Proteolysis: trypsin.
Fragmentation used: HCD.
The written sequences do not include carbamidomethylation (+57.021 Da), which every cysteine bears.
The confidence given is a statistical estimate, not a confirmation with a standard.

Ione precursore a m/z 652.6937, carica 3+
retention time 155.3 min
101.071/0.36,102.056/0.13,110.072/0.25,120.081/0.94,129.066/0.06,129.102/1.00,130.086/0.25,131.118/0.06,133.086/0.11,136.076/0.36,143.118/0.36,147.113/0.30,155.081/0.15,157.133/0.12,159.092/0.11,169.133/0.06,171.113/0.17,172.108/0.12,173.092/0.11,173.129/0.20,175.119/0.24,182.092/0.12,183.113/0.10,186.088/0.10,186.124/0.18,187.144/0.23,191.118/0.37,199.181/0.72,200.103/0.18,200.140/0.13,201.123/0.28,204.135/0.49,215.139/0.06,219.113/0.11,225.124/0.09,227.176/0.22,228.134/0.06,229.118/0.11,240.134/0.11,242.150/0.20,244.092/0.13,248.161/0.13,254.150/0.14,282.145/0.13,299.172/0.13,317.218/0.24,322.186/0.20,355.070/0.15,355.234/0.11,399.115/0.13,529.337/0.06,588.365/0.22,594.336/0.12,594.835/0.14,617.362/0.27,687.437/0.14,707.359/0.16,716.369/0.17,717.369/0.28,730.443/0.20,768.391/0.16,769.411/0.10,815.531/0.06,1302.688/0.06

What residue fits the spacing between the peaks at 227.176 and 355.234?
The spacing comes out at 128.058. That corresponds to glutamine (Q), residue mass 128.059.

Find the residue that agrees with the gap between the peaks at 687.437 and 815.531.
Delta = 128.094; match: lysine (K) (residue mass 128.095).

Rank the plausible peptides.
- LLQAVEN[Deamidated]GDAEKVASLLGK, 99%

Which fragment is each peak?
101.071 imm. Q
102.056 imm. E
129.102 y1-H2O
130.086 y1-NH3
147.113 y1
186.124 y2-H2O
199.181 a2
204.135 y2
227.176 b2
244.092 int(GDA)
299.172 int(QAV)
317.218 y3
355.234 b3
588.365 y6
594.336 y12++
594.835 y12++ iso1
687.437 y7
707.359 y14-H2O++
716.369 y14++
769.411 b7
815.531 y8
1302.688 y13

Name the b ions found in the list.
b2, b3 and b7.

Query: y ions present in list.
y1, y2, y3, y6, y7, y8, y12, y13 and y14.

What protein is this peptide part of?
Ankycorbin (RAI14, Q9P0K7), residues 23 to 41.

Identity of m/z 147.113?
The ion at m/z 147.113 is y1, corresponding to the last residue (K), charge 1+.